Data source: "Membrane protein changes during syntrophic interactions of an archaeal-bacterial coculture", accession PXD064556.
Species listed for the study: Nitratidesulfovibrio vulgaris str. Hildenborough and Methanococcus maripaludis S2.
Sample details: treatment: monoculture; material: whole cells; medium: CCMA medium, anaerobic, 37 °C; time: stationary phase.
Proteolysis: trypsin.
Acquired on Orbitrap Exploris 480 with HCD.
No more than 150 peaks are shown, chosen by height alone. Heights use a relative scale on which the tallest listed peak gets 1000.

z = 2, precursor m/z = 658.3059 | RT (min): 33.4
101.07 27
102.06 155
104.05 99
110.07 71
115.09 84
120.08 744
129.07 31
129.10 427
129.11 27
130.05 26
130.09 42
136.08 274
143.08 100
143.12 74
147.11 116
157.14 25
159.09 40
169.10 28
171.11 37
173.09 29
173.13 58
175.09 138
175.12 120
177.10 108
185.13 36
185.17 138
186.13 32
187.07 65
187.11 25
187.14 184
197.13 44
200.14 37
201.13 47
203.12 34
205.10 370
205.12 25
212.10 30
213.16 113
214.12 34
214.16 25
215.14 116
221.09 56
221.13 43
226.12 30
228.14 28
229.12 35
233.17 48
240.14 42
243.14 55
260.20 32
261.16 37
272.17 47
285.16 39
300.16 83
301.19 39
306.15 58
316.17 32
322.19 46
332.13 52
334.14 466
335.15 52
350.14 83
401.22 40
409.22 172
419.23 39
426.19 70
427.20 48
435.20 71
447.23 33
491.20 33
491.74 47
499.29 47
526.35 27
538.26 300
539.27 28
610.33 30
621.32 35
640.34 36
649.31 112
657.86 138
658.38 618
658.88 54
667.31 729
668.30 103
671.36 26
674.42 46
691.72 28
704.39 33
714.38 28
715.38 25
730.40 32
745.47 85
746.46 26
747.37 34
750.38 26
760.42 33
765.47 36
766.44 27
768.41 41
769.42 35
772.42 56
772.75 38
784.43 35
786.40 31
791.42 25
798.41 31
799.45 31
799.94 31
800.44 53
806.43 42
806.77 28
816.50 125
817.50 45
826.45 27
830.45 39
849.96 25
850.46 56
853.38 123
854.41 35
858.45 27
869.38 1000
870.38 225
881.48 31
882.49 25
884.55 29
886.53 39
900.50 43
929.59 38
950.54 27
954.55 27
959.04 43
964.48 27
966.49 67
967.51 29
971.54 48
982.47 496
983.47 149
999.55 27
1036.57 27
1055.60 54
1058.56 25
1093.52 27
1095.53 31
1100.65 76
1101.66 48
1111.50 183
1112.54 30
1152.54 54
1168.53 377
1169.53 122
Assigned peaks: y1 +R = 175.12, y2 +F = 322.19, y3 +S = 409.22, y4 +E = 538.26, y5 +E = 667.31, y6 +W[Oxidation] = 869.38, y6++ = 435.20, y7 +L = 982.47, y7++ = 491.74, y8 +E = 1111.50, y9 +G = 1168.53, b2 +FG = 205.10, b3 +E = 334.14, b4 +L = 447.23, y6-H2O++ = 426.19, a2 = 177.10, a3 = 306.15, a4 = 419.23, int. GE = 187.07, int. GEL = 300.16, int. W[Oxidation]E = 332.13, immonium E = 102.06, immonium F = 120.08, immonium R = 129.11, immonium W = 159.09, b3 iso1 = 335.15, y4 iso1 = 539.27, y5 iso1 = 668.30, y6 iso1 = 870.38, y7 iso1 = 983.47, y9 iso1 = 1169.53
Putative peptide: FGELW[Oxidation]EESFR (prob. 90%)
PTMs: oxidation on W5 | Chemical formula: C61H82N14O19 | Calculated mass: 1314.5881 Da | Cleavages seen: 9 of 9 | Protein match: Acetyl-CoA C-acetyltransferase (MMP1212, Q6LXY2) | Position in protein: 14-23 | Organism: Methanococcus maripaludis | Precursor neutral mass: 1314.597 Da